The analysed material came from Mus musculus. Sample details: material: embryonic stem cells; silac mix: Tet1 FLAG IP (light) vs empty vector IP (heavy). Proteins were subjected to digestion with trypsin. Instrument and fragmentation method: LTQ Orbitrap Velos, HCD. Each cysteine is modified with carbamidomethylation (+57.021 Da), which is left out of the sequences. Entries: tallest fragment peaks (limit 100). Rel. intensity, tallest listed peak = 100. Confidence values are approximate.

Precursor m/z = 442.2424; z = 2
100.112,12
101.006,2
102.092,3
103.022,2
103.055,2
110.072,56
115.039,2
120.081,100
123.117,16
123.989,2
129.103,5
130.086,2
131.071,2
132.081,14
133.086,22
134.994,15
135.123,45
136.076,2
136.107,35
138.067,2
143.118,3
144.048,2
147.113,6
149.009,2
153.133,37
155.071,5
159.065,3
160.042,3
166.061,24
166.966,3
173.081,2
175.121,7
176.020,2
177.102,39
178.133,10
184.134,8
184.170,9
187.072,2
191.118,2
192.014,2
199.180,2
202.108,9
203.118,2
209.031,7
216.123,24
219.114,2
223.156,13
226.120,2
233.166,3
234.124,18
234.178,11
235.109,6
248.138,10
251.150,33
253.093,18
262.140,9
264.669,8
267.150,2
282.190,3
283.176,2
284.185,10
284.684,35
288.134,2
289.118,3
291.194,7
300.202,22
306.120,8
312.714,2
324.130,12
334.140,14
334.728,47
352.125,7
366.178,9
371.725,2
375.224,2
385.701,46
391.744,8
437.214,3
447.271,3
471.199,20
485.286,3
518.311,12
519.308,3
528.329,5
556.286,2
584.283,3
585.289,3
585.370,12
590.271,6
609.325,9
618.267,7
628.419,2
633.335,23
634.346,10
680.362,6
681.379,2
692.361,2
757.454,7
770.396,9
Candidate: LHDAFFK[+6.0201] (prob. 99%)
PTMs: a heavy SILAC label on K7 | Share of listed intensity explained: 47% | Bonds covered: 6 of 6 | Source protein: Splicing factor 3B subunit 2 (Sf3b2, Q3UJB0) | Precursor neutral mass: 882.470 Da | Residues whose order the peaks leave open: none
Ions assigned: {"110.07": "imm(H)", "120.08": "imm(F)", "135.12": "y1-H2O", "136.11": "y1-NH3", "153.13": "y1", "219.11": "b4²⁺", "223.16": "a2", "251.15": "b2", "282.19": "y2-H2O", "283.18": "y2-NH3", "300.20": "y2", "324.13": "int. HDA", "334.14": "int. DAF", "366.18": "b3", "385.70": "y6²⁺", "437.21": "b4", "447.27": "y3", "471.20": "int. HDAF", "518.31": "y4", "556.29": "a5", "584.28": "b5", "633.34": "y5", "770.40": "y6"}